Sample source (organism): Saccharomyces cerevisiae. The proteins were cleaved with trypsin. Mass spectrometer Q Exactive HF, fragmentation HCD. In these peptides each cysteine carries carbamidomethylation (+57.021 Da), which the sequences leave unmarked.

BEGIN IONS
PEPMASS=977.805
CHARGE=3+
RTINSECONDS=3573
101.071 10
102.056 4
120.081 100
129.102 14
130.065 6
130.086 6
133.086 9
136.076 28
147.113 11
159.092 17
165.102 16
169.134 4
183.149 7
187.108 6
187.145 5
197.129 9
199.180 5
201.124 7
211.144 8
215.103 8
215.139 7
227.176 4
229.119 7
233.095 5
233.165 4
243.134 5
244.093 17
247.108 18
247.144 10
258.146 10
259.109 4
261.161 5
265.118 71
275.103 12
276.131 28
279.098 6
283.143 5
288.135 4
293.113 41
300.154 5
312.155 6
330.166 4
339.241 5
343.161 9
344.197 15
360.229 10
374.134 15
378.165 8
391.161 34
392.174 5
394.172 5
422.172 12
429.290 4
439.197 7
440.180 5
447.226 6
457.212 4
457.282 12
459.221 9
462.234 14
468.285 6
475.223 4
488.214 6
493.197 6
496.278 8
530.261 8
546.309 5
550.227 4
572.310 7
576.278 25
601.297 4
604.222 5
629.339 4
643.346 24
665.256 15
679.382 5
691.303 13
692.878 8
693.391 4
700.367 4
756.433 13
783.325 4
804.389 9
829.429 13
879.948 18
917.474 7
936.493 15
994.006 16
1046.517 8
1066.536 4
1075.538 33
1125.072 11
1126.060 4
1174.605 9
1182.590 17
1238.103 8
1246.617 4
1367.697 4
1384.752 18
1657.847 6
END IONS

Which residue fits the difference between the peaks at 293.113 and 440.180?
Subtraction gives 147.067, which matches the residue mass of phenylalanine (F) (147.068).

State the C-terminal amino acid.
That is lysine (K).

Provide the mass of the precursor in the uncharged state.
Taking the proton mass 1.00728 off the m/z and then multiplying by 3 gives 2930.393 Da.

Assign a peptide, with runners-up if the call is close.
EYFQDVYDLTGSEPIKEIIDNWEK
Match probability: 0.99

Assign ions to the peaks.
101.071	Q immonium
102.056	a1
120.081	F immonium
129.102	y1-18
130.086	y1-17
136.076	Y immonium
147.113	y1
159.092	W immonium
183.149	internal PI-28
187.108	internal DV-28
187.145	internal LT-28
197.129	internal LT-18
199.180	internal II-28
201.124	internal DL-28
211.144	internal PI
215.103	internal DV
215.139	internal LT
227.176	internal II
229.119	internal DL
243.134	internal EI
244.093	internal QD
258.146	y2-18
265.118	a2
275.103	b2-18
279.098	internal YD
293.113	b2
312.155	internal DLT-18
330.166	internal DLT
339.241	internal PIK
343.161	internal QDV
378.165	internal DVY
391.161	internal FQD
422.172	b3-18
439.197	internal YFQ
440.180	b3
462.234	y3
468.285	internal EPIK
493.197	internal DVYD
550.227	b4-18
576.278	y4
665.256	b5-18
691.303	y5
692.878	y11^2
804.389	y6
829.429	y14^2
879.948	y15^2
917.474	y7
936.493	y16^2
994.006	y17^2
1046.517	y8
1066.536	y18-18^2
1075.538	y18^2
1125.072	y19^2
1174.605	y9
1182.590	y20^2
1238.103	y21-17^2
1246.617	y21^2
1384.752	y11
1657.847	y14

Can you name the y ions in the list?
y1, y3, y4, y5, y6, y7, y8, y9, y11, y14, y15, y16, y17, y18, y19, y20 and y21.

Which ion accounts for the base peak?
What appears at m/z 120.081 is F immonium, namely the immonium ion of phenylalanine.